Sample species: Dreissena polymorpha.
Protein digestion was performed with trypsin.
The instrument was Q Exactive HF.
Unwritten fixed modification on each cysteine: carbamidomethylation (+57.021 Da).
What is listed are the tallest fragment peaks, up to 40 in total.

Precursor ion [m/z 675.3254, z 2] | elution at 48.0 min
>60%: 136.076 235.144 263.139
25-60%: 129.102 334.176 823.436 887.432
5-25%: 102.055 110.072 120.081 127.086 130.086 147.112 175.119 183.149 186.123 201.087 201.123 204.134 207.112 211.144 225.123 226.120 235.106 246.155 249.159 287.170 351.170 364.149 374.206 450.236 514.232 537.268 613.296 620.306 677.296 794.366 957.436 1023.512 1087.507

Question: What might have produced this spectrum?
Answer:
1. VYAEPIYYM[+15.9949]GK (0.99)

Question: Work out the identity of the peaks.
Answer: Imm-Y 136.076; a2 235.144; b2 263.139; y1-H2O 129.102; y7-CH4SO 823.436; y7 887.432; b3 334.176; y5 677.296; internal-PI-CO 183.149; y4 514.232; y3 351.170; y5-CH4SO 613.296; y9-CH4SO 1023.512; internal-AE 201.087; y1 147.112; y4-CH4SO 450.236; internal-YA 235.106; internal-PI 211.144; internal-YA-CO 207.112; y2 204.134; internal-PIY 374.206; y3-CH4SO 287.170; internal-YAE 364.149; Imm-E 102.055; y9 1087.507; y1-NH3 130.086; internal-PIYY 537.268; y2-H2O 186.123

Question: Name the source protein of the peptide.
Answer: Salivary lipocalin (DPMN_165829, A0A9D4IX11), residues 125 to 135.

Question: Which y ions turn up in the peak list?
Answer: y1, y2, y3, y4, y5, y7 and y9.

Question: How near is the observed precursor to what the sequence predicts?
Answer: The calculated value is m/z 675.3259, and the resulting error is -0.8 ppm.

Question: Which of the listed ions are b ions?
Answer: b2 and b3.